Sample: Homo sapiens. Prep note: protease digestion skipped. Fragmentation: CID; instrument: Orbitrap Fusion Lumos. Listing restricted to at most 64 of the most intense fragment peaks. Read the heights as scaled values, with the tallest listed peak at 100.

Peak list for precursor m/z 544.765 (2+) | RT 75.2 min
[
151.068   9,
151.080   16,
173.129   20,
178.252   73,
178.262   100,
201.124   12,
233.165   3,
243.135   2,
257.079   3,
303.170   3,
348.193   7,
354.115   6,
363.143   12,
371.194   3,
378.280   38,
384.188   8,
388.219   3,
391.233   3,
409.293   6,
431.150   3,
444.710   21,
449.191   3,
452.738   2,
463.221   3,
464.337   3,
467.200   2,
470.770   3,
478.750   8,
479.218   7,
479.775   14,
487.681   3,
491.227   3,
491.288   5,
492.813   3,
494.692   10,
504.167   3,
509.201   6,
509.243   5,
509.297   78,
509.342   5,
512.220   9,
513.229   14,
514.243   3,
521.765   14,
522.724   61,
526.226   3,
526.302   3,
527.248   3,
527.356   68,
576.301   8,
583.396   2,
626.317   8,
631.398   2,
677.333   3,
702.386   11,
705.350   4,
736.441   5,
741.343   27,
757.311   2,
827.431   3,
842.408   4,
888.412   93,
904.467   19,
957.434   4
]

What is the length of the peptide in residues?
The peptide is 9 residues long.

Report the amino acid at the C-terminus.
Leucine or isoleucine (L/I)

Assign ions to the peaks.
384.19 y3+, 513.23 y4+, 626.32 y5+, 741.34 y6+, 888.41 y7+, 444.71 y7++, 201.12 b2+, 348.19 b3+, 463.22 b4+, 576.30 b5+, 705.35 b6+, 842.41 b7+, 957.43 b8+, 479.22 b8++, 173.13 a2+

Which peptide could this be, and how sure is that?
{"SLFDLEHDL": "99%"}

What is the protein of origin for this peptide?
Histone acetyltransferase p300 (EP300, Q09472), residues 35 to 43.

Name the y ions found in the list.
y3, y4, y5, y6 and y7.